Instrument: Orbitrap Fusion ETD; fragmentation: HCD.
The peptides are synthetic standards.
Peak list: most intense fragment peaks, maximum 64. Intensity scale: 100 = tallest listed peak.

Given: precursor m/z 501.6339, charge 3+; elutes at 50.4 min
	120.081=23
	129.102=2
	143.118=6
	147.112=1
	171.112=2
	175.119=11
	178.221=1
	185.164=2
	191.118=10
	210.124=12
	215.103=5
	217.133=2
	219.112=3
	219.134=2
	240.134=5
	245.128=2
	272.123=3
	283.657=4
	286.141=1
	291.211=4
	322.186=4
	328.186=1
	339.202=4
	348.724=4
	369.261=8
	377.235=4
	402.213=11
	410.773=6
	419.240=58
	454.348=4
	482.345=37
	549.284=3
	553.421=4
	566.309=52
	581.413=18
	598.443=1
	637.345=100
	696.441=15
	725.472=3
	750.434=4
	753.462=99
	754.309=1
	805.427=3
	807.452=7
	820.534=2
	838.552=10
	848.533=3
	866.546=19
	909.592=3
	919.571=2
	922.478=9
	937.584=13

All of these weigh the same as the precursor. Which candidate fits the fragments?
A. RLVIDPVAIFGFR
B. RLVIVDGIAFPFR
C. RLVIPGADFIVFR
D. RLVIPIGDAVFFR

Answer B: RLVIVDGIAFPFR.

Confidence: almost certain, 99%
Assignments: 637.345 y5 | 753.462 b7 | 419.240 y3 | 566.309 y4 | 482.345 b4 | 120.081 imm F | 866.546 b8 | 581.413 b5 | 696.441 b6 | 937.584 b9 | 210.124 y3(2+) | 402.213 y3-NH3 | 175.119 y1 | 191.118 int AF-CO | 838.552 a8 | 922.478 y8 | 369.261 b3 | 807.452 y7 | 143.118 int GI-CO | 215.103 int VD | 454.348 a4 | 283.657 y4(2+) | 348.724 b6(2+) | 377.235 b7(2+) | 322.186 y2 | 291.211 b5(2+) | 553.421 a5 | 750.434 y6 | 848.533 b8-H2O | 909.592 a9 | 549.284 y4-NH3 | 725.472 a7 | 219.112 int AF | 272.123 int VDG | 217.133 int FP-CO | 245.128 int FP | 919.571 b9-H2O | 171.112 int GI | 328.186 int IVD | 286.141 int DGI